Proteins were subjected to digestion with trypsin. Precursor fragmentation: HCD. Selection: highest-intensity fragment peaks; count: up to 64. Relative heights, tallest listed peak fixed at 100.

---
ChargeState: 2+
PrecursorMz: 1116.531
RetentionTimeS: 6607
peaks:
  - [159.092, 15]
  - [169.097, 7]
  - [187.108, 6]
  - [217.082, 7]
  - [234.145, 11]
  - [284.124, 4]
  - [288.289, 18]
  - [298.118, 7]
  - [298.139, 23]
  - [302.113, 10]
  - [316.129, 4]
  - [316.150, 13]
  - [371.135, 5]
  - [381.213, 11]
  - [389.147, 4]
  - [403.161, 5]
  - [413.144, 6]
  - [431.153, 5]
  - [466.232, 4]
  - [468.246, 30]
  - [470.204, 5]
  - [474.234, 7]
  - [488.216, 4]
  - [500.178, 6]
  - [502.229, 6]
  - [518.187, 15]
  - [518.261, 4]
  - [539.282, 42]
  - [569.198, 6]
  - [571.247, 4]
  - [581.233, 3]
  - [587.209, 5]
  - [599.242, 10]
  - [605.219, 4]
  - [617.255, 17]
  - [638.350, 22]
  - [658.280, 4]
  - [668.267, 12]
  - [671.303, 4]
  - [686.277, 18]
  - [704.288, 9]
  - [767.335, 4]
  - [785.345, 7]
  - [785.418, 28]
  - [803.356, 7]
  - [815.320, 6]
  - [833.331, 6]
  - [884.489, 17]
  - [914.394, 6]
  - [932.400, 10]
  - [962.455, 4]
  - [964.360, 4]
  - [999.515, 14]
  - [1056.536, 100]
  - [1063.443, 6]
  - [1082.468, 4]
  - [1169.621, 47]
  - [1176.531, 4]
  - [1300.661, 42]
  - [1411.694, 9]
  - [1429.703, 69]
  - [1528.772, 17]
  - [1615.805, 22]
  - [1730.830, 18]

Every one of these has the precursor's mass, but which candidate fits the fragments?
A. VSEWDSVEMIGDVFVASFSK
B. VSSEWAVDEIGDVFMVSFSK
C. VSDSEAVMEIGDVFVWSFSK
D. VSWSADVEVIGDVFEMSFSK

A (VSEWDSVEMIGDVFVASFSK). Count the b and y ions that match: 24 for A, 4 for B, 5 for C and 4 for D.

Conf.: secure, 99%
Matched peaks: 234.15 y2; 381.21 y3; 468.25 y4; 539.28 y5; 638.35 y6; 785.42 y7; 884.49 y8; 999.52 y9; 1056.54 y10; 1169.62 y11; 1300.66 y12; 1429.70 y13; 1528.77 y14; 1615.81 y15; 1730.83 y16; 187.11 b2; 316.15 b3; 502.23 b4; 617.26 b5; 704.29 b6; 803.36 b7; 932.40 b8; 1063.44 b9; 1176.53 b10; 1411.69 y13-H2O; 169.10 b2-H2O; 298.14 b3-H2O; 599.24 b5-H2O; 686.28 b6-H2O; 785.35 b7-H2O; 914.39 b8-H2O; 474.23 a4; 217.08 internal SE; 298.12 internal EW-H2O; 302.11 internal WD; 316.13 internal EW; 371.14 internal WDS-H2O; 389.15 internal WDS; 403.16 internal SEW; 413.14 internal EWD-H2O; 431.15 internal EWD; 488.22 internal WDSV; 518.19 internal SEWD; 159.09 imm. W